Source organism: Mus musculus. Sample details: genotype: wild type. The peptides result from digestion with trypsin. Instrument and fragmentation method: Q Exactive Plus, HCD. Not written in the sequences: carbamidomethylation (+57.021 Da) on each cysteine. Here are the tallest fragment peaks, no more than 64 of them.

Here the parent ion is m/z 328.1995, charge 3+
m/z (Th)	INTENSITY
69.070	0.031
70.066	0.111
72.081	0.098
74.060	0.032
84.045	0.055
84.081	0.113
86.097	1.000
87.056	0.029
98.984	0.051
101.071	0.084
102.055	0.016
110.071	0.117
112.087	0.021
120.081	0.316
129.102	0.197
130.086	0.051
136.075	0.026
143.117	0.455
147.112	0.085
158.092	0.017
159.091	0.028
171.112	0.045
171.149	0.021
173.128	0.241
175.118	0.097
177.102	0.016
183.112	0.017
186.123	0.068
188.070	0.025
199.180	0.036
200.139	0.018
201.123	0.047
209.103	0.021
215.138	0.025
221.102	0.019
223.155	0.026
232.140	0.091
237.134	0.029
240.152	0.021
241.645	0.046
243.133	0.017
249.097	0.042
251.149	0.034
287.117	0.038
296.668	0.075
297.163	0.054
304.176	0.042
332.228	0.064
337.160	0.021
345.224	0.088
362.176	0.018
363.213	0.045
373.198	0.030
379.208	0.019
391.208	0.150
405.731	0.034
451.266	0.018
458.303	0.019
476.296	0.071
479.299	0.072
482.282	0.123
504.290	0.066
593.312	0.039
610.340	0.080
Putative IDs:
1. RFSLFGKK (prob. 99%)
Calculated monoisotopic mass: 981.5760 Da
Precursor error: +0.7 ppm
Explained intensity: 47%
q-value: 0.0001
Species: Mus musculus
Measured neutral mass: 981.577 Da
Residues whose order the peaks leave open: R1-F2, G6-K7
Annotated peaks: 74.060 -> y1++; 84.081 -> immonium K-NH3; 86.097 -> immonium L/I; 112.087 -> immonium R-NH3; 120.081 -> immonium F; 129.102 -> y1-H2O; 130.086 -> y1-NH3; 147.112 -> y1; 240.152 -> y4++; 304.176 -> b2; 332.228 -> y3; 363.213 -> a3; 373.198 -> b3-H2O; 391.208 -> b3; 476.296 -> a4; 479.299 -> y4; 504.290 -> b4